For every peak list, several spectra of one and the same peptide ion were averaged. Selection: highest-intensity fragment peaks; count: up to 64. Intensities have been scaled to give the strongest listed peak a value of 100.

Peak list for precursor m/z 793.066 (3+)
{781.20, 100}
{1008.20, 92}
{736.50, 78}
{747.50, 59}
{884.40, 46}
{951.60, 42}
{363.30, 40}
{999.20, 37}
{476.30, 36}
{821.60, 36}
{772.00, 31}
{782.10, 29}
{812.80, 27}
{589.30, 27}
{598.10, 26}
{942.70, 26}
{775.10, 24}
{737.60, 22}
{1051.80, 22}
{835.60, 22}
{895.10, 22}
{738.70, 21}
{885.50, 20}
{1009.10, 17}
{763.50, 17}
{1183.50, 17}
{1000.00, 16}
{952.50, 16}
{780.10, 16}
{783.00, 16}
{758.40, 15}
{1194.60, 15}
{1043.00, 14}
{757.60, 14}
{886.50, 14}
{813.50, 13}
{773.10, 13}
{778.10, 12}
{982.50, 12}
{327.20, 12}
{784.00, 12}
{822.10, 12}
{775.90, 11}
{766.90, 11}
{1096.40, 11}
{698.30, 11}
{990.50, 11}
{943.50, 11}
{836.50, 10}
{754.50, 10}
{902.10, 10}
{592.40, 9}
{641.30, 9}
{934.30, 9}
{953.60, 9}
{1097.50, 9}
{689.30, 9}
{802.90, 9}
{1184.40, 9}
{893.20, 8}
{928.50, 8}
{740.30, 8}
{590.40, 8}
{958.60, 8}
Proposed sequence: VSIDHFNAPDSPDFVFLLSTR
Chance of being right: 99%
Modifications: none
Formula: C109H161N27O33
Theoretical neutral mass: 2376.1750 Da
Stretches of unproven order: V1-N7, P9-S11, P12-D13, T20-R21
Peaks accounted for:
- y3, 363.30
- y4, 476.30
- y5, 589.30
- y6, 736.50
- y7, 835.60
- y10, 1194.60
- y10++, 598.10
- y13++, 747.50
- b7, 813.50
- b8, 884.40
- b11, 1183.50
- b11++, 592.40
- b13++, 698.30
- b14++, 772.00
- b15++, 821.60
- b16++, 895.10
- b17++, 951.60
- b18++, 1008.20
- b19++, 1051.80
- b17-H2O++, 942.70
- b18-H2O++, 999.20
- b10 or y19++, 1096.40
- y5 13C, 590.40
- y6 13C, 737.60
- y7 13C, 836.50
- b8 13C, 885.50
- b11 13C, 1184.40

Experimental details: The sample originates from Schizosaccharomyces pombe. Tandem mass spectra were obtained by CID. Fragment m/z values are accurate only to about 0.5.